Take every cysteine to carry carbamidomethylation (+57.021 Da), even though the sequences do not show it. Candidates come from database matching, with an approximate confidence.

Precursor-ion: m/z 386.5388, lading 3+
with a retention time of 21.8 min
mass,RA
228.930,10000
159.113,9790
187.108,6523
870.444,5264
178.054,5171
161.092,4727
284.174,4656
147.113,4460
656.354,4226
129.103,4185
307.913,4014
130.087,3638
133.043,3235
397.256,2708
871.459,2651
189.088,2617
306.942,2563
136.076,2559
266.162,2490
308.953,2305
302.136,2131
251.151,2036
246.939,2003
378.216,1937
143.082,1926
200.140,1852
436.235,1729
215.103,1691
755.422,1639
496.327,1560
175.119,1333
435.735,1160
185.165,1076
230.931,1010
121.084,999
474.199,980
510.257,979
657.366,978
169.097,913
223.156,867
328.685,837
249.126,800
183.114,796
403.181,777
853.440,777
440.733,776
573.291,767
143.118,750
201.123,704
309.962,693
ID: TSVDVCVLHK
Certainty: 99%
Modifications: only the fixed ones; Formula: C49H84N14O16S; Monoisotopic mass: 1156.5910 Da; Mass error: +3.0 ppm; Intensity explained: 43%; Bond coverage: 8 of 9
Peaks accounted for: 129.103 y1-H2O; 130.087 y1-NH3; 133.043 imm C(cam); 147.113 y1; 161.092 a2; 189.088 b2; 266.162 y2-H2O; 284.174 y2; 302.136 int. SVD; 328.685 y5^2+; 378.216 y6^2+; 397.256 y3; 403.181 b4; 435.735 y7^2+; 474.199 int. VDVC; 496.327 y4; 656.354 y5; 755.422 y6; 853.440 y7-NH3; 870.444 y7

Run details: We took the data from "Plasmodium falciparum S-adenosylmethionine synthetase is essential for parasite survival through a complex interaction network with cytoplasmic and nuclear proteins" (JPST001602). Sample conditions: organism: Plasmodium falciparum; strain: NF54; extract: streptavidin pull-down of biotinylated proteins; method: nanoLC-MS/MS Orbitrap Exploris 480 DDA positive mode. Proteolytic enzyme: trypsin. Fragmentation = HCD.